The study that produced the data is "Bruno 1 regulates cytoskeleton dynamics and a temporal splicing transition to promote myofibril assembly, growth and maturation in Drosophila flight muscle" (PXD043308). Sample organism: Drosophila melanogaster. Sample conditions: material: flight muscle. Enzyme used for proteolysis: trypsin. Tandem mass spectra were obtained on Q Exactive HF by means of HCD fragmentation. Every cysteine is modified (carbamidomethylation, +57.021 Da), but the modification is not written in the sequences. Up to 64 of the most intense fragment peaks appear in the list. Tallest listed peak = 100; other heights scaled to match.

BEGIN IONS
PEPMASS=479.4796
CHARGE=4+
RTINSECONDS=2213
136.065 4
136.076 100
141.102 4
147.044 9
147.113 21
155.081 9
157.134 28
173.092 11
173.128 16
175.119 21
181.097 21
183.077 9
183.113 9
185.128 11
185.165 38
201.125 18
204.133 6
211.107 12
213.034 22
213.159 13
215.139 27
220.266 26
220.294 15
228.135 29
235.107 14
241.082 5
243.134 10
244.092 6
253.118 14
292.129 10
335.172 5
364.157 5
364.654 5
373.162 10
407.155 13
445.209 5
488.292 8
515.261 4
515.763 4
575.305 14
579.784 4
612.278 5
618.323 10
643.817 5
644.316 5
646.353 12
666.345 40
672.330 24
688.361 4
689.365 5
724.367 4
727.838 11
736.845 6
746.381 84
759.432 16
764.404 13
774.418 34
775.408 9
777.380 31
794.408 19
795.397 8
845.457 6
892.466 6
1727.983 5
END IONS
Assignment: LEEAEGGAEHQFEANRK
Chance of being right: 99%
Other candidates: nothing close
Chemical formula: C80H123N25O30 | Bond coverage: 10 of 16 | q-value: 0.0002 | Protein: Paramyosin, long form (Prm, P35415) | Taxon: Drosophila melanogaster | Residues the ladder does not order: L1-E2, E3-A4, G7-A8, F12-E13, A14-R16
Fragment annotation: y1 147.113, y4 488.292, y6 764.404, y7 892.466, y8^2 515.261, y9^2 579.784, y11^2 643.817, y12^2 672.330, y13^2 736.845, b2 243.134, y6-H2O 746.381, y13-H2O^2 727.838, a2 215.139, EGG internal 244.092, y8^2+i 515.763, y11^2+i 644.316